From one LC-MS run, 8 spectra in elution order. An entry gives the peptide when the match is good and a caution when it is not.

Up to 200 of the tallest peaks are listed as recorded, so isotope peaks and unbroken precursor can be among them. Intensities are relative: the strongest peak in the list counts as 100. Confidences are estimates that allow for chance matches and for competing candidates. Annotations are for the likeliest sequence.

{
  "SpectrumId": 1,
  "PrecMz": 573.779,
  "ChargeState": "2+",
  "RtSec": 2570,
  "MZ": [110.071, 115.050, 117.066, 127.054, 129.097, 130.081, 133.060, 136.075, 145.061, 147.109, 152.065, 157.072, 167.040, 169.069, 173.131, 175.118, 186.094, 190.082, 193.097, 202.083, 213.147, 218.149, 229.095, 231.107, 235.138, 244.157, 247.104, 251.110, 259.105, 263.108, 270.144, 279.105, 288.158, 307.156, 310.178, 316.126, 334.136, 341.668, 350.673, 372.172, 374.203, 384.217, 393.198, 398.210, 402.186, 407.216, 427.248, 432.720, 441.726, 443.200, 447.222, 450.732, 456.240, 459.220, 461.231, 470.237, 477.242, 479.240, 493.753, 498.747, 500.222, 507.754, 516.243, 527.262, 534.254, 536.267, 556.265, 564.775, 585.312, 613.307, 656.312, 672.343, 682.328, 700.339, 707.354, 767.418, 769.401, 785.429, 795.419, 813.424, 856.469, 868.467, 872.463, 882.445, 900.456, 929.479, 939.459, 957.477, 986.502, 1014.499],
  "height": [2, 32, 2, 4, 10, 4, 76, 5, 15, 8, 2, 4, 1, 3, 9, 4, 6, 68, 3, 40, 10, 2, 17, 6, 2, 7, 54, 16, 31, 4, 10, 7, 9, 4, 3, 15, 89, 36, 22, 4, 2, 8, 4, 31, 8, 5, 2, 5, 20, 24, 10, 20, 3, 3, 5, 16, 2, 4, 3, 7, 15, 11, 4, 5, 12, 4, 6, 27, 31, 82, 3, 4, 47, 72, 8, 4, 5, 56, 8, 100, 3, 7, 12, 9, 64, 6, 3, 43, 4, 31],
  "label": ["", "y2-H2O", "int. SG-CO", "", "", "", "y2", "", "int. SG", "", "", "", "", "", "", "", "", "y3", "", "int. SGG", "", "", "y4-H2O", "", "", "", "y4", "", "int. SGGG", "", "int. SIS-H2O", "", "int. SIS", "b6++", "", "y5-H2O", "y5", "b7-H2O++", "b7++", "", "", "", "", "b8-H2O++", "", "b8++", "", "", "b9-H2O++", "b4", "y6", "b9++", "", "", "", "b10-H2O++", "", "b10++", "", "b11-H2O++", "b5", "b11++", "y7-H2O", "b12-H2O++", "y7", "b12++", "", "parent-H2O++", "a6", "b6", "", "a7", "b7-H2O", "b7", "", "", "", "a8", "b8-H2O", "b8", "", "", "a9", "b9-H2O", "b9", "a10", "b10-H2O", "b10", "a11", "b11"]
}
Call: RGNDGISISGGGG (confident)

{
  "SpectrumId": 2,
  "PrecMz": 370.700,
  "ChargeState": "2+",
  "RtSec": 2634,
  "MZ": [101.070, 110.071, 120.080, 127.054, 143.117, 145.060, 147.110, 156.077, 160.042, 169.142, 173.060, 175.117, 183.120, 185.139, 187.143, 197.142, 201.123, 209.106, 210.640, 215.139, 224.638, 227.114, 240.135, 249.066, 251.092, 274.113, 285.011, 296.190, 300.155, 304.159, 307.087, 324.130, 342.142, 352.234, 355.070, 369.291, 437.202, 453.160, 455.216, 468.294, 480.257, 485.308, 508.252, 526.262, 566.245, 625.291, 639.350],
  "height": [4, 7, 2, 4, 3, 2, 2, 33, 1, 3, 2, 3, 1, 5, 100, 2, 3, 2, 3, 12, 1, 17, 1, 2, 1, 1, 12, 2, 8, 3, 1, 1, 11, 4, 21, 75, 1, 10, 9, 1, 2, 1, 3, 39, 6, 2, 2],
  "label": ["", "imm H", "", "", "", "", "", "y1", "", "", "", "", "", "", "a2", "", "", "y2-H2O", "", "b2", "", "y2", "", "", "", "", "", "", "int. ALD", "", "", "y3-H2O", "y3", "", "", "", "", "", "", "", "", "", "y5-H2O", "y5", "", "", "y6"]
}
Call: TIALDAH (confident)

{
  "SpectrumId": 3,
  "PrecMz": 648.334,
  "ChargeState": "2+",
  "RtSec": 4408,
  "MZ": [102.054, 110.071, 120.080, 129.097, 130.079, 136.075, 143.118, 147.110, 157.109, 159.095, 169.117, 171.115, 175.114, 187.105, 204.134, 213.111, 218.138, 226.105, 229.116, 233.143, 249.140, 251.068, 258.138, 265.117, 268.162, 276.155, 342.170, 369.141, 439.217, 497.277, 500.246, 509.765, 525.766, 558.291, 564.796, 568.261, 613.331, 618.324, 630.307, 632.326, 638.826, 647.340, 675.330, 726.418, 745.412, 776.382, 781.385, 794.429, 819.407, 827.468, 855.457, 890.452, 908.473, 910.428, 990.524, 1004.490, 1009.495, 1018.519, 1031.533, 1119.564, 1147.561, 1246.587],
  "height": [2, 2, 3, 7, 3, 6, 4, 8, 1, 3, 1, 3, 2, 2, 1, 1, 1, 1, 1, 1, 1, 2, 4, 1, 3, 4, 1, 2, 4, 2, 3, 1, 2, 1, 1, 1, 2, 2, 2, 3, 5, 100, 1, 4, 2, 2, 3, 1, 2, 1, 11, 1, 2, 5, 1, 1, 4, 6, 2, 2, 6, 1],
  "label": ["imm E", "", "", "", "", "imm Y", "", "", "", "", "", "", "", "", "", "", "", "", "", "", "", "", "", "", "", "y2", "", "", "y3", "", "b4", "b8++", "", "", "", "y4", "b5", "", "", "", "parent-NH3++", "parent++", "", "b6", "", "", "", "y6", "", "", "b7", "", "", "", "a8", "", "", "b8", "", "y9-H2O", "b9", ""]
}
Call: RVEDILEYEK isolated at M+2 (fairly confident)

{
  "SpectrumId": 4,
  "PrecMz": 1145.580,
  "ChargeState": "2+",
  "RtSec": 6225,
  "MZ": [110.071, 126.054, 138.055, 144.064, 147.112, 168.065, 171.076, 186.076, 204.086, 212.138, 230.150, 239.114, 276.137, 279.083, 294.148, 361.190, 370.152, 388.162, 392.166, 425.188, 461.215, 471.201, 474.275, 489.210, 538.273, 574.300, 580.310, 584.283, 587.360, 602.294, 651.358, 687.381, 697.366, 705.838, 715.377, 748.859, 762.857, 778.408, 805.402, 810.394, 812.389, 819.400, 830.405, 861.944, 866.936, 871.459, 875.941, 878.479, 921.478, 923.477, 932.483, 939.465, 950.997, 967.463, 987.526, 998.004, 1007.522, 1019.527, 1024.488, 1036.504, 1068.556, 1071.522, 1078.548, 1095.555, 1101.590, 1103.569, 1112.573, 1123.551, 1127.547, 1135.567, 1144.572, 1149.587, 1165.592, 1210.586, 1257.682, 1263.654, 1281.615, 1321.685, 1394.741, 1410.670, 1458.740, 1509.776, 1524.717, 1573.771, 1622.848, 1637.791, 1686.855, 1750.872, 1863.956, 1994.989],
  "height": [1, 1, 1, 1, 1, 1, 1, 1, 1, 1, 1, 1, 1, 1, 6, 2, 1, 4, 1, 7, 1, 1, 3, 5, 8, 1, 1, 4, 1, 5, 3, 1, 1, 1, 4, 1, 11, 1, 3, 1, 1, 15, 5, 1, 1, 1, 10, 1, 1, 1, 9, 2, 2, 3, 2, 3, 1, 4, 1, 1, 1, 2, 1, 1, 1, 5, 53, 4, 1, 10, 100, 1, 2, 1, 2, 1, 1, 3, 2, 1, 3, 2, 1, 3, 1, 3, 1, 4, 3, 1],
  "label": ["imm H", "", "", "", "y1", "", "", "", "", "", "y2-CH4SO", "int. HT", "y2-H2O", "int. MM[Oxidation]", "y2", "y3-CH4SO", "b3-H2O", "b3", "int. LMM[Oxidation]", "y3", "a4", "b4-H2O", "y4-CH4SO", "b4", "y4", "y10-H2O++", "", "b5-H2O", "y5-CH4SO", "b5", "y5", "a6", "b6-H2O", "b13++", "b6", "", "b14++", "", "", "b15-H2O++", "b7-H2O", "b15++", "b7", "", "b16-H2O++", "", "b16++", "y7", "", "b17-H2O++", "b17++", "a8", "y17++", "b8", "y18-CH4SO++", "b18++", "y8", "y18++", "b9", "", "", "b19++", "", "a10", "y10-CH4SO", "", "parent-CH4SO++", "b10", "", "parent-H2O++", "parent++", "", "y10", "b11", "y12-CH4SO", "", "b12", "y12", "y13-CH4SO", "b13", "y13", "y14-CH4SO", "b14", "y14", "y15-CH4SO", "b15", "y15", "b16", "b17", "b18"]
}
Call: SYHTLIDHGVSAENIILMM[Oxidation]K isolated at M+2 (confident)

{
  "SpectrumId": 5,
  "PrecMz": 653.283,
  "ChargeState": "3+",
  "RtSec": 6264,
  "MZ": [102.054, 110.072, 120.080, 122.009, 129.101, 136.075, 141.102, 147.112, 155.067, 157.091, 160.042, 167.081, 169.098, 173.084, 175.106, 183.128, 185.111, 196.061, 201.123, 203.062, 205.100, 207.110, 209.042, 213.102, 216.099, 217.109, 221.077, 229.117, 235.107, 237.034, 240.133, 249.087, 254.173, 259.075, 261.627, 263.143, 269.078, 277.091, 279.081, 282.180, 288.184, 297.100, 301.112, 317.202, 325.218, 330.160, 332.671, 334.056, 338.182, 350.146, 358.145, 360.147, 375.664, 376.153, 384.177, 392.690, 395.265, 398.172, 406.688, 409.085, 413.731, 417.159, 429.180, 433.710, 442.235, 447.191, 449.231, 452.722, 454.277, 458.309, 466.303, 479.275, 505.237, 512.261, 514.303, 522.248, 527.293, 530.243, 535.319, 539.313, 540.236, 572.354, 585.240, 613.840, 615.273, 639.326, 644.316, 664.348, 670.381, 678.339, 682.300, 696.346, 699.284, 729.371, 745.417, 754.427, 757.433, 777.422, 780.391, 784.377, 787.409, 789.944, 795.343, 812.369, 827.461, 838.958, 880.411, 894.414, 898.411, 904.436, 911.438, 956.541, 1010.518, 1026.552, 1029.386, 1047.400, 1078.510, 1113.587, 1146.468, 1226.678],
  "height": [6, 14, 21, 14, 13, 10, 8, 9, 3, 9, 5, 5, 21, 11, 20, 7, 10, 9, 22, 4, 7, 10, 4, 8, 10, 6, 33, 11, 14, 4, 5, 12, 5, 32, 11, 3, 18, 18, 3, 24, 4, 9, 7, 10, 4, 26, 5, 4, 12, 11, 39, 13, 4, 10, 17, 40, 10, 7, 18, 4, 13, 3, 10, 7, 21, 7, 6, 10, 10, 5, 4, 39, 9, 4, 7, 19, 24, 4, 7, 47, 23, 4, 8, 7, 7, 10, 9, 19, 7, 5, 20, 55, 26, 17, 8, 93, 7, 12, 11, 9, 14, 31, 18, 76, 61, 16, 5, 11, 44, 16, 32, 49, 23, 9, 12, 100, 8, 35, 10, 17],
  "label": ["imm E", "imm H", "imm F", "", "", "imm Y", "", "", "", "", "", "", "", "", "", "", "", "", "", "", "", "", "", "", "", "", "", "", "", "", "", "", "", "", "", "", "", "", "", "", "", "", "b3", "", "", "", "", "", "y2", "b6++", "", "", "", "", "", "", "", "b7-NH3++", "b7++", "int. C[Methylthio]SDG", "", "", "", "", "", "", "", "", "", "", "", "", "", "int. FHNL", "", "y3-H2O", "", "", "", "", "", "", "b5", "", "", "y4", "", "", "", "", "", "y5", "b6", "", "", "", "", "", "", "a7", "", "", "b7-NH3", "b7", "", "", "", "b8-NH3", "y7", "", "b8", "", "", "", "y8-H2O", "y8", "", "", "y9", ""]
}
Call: NGEFHNLVC[Methylthio]SDGVW[Oxidation]YR (leaning)

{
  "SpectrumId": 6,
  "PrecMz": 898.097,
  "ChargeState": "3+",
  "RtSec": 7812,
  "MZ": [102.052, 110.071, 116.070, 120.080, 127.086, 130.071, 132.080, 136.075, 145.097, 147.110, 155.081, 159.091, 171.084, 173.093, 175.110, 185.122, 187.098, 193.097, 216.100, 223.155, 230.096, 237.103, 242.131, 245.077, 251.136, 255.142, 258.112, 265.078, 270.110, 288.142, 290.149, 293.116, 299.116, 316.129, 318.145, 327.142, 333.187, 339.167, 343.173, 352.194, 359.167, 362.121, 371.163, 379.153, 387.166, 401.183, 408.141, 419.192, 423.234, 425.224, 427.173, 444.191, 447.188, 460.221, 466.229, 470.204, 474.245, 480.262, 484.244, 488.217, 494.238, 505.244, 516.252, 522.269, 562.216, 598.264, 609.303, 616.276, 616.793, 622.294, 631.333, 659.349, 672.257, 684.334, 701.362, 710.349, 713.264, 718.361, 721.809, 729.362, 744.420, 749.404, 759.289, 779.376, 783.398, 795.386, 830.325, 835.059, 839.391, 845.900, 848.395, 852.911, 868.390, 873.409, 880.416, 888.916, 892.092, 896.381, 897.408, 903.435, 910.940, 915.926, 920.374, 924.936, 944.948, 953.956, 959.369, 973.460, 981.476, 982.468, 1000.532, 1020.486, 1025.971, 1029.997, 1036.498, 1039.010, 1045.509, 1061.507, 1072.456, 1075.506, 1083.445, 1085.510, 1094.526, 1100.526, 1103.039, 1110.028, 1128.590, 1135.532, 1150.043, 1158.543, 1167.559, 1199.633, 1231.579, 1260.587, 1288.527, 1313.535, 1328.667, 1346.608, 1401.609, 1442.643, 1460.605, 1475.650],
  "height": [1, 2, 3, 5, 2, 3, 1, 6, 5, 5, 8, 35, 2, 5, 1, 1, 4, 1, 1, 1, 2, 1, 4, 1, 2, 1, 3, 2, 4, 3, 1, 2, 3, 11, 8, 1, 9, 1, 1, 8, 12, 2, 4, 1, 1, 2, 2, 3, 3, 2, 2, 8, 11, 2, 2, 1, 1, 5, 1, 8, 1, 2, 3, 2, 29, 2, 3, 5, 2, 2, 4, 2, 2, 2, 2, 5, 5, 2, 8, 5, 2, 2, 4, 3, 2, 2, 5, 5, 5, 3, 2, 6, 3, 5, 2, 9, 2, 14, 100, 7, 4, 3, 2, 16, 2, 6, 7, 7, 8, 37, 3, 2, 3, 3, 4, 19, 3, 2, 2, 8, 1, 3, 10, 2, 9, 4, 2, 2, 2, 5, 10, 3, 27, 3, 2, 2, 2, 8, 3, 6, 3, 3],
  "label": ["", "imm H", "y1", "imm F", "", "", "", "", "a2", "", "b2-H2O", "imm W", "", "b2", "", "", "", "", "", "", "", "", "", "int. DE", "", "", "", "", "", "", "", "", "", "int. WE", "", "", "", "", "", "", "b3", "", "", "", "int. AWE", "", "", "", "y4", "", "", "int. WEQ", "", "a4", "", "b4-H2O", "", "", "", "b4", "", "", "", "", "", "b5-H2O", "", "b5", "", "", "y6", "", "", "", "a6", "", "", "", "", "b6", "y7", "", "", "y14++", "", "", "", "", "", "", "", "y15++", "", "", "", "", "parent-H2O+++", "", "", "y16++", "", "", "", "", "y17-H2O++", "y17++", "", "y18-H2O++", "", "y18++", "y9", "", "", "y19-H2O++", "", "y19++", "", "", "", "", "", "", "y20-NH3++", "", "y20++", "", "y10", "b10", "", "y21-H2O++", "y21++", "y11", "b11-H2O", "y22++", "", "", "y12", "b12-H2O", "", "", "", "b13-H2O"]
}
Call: TAWEQLGTTFNDEAQQQLAHHGLP (confident)

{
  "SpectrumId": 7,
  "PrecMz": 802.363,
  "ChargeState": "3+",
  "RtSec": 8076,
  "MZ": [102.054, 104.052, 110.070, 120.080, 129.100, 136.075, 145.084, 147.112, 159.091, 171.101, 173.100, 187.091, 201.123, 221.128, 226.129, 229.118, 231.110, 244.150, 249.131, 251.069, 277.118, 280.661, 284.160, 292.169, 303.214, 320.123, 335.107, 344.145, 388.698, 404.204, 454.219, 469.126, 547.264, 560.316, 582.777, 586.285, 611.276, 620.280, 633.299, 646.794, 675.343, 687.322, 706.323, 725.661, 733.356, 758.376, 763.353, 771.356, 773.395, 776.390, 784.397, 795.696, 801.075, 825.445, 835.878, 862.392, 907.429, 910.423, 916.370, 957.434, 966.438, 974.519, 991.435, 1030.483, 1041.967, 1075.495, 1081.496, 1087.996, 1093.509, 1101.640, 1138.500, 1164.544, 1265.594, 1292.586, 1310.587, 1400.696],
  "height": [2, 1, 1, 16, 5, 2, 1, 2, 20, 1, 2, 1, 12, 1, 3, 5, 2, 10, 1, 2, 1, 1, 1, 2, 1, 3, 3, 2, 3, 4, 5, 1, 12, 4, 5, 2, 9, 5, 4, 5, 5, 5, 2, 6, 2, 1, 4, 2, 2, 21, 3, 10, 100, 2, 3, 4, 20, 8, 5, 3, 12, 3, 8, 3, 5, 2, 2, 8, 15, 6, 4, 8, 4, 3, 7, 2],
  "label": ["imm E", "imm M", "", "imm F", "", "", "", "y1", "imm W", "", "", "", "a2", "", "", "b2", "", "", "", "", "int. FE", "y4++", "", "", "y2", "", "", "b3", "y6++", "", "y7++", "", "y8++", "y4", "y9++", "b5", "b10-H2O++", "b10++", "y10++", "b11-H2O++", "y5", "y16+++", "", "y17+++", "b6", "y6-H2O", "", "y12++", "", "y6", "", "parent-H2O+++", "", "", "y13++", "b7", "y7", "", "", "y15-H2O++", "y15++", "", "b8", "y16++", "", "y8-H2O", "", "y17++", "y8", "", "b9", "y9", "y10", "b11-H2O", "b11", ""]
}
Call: DIDKNFEEFTAWMTDEQRK isolated at M+2 (fairly confident)

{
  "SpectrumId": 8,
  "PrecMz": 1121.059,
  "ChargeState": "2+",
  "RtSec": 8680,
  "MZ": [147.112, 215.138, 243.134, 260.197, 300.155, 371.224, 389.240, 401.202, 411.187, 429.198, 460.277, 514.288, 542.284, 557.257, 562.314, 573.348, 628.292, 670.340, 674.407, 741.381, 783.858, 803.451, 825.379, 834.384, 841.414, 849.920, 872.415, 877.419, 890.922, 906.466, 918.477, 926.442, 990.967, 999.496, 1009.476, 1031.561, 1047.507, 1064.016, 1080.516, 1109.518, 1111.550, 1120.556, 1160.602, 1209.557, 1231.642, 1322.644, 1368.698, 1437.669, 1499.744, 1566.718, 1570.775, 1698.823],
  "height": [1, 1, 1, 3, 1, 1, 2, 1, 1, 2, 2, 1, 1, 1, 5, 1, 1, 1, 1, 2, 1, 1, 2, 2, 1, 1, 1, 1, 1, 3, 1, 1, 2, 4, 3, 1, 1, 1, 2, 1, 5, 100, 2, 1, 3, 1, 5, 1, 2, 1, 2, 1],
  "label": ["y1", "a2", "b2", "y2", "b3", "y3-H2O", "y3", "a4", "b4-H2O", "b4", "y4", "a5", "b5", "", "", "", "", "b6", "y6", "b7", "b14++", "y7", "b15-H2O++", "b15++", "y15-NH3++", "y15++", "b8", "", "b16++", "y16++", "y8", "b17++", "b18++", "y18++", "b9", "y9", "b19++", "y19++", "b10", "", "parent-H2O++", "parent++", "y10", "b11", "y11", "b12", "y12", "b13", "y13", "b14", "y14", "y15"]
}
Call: LEGELQAMHAELDETLAELK isolated at M+1 (confident)

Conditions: Sample from Heligmosomoides polygyrus bakeri. The study compares the excretory-secretory proteins of Heligmosomoides polygyrus bakeri fourth-stage larvae, males and females, that developed in mice with dextran sulphate sodium-induced colitis or in untreated control mice. Larvae were collected six days after infection, cultured by sex, and their secreted proteins identified by LC-MS/MS. Conditions of this sample: material: excretory-secretory products; time: L4 stage (6 days post infection). Digestion was done with trypsin. Mass spectrometer used: LTQ Orbitrap Elite.